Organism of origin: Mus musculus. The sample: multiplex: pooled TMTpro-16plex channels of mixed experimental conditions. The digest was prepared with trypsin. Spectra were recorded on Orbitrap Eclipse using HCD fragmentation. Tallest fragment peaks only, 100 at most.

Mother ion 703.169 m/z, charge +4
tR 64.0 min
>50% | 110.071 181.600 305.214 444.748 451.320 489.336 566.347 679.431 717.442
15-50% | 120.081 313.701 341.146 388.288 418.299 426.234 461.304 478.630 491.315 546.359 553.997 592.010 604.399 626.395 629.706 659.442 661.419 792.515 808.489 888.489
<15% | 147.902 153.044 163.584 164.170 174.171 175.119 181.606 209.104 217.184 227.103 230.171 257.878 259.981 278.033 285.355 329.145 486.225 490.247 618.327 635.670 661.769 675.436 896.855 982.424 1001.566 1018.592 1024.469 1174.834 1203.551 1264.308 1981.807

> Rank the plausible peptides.
#1 [+304.2071]-IAHFDLK[+304.2071]PENIMLLDK[+304.2071], firm, 99%

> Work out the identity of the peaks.
451.320 y1 | 566.347 y2 | 679.431 y3 | 792.515 y4 | 418.299 b1 | 489.336 b2 | 626.395 b3 | 313.701 b3^2 | 888.489 b5 | 444.748 b5^2 | 1001.566 b6 | 717.442 b7^2 | 478.630 b7^3 | 553.997 b9^3 | 592.010 b10^3 | 629.706 b11^3 | 661.419 y3-H2O | 209.104 AH internal | 227.103 PE internal | 341.146 PEN internal | 808.489 FDLK[+304.2071] internal | 110.071 imm. H | 120.081 imm. F | 305.214 whole tag

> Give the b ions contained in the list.
b1, b2, b3, b5, b6, b7, b9, b10 and b11.